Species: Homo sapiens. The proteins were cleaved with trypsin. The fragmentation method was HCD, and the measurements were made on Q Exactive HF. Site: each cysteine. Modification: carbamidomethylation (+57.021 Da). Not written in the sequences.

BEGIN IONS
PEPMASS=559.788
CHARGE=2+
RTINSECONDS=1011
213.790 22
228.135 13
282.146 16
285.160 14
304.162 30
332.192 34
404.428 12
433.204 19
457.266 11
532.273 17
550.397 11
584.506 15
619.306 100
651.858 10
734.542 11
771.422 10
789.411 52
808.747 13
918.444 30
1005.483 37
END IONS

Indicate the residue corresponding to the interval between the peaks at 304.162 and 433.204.
It works out to 129.042, which fits glutamate (E) (residue mass 129.043).

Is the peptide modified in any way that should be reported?
The answer is yes: acetylation on K4.

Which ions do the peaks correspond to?
304.162 y2; 433.204 y3; 532.273 y4; 619.306 y5; 789.411 y6; 1005.483 y8

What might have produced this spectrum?
1. LSEK[Acetyl]SVEER, 99%

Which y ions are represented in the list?
y2, y3, y4, y5, y6 and y8.